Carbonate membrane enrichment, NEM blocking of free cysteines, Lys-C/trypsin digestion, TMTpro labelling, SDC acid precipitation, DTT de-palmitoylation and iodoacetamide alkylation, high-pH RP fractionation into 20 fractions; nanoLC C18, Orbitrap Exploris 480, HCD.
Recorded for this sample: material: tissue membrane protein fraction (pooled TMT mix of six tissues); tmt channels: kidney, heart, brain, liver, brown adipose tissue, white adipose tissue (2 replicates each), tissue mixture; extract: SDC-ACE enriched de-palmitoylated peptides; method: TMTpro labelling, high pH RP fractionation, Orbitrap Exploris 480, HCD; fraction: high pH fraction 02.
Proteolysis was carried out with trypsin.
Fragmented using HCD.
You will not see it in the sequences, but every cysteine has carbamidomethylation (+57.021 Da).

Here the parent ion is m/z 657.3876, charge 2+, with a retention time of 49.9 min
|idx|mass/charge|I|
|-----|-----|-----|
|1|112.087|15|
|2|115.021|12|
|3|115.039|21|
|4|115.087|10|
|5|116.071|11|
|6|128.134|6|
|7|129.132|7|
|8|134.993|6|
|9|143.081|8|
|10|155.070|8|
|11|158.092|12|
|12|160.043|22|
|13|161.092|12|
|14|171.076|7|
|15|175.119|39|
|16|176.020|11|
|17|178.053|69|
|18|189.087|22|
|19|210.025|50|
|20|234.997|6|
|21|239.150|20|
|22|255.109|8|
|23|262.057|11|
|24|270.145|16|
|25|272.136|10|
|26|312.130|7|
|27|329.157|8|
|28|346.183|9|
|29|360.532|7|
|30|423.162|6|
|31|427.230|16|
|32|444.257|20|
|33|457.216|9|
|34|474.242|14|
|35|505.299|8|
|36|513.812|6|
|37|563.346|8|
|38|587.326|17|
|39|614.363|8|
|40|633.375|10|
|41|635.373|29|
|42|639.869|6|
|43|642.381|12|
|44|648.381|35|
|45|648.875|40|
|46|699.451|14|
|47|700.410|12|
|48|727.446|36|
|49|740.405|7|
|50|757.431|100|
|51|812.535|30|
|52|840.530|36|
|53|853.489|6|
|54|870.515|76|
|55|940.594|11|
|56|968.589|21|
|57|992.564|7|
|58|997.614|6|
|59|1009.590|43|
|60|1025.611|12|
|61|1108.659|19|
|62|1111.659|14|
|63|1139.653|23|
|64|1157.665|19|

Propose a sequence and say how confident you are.
STVRIGLIQGNR
Certainty: high
Other candidates: -

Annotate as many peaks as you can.
imm(R-NH3)	112.087
y1-NH3	158.092
a2	161.092
b2-H2O	171.076
y1	175.119
b2	189.087
b3-H2O	270.145
y2-NH3	272.136
y3-NH3	329.157
y3	346.183
b4-NH3	427.230
b4	444.257
y4-NH3	457.216
y4	474.242
y9-NH3++	505.299
y9++	513.812
y10++	563.346
y5	587.326
b6	614.363
precursor-H2O++	648.381
precursor-NH3++	648.875
a7	699.451
y6	700.410
b7	727.446
y7-NH3	740.405
y7	757.431
a8	812.535
b8	840.530
y8-NH3	853.489
y8	870.515
a9	940.594
b9	968.589
a10	997.614
y9-NH3	1009.590
b10	1025.611
y10-NH3	1108.659
a11	1111.659
b11	1139.653

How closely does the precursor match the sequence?
With a calculated m/z of 657.3860, the error comes to +2.4 ppm.

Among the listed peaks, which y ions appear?
y1, y3, y4, y5, y6, y7, y8, y9 and y10.

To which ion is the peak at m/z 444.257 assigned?
Ion: b4. m/z: 444.257. Corresponds to the first 4 residues (STVR), charge 1+.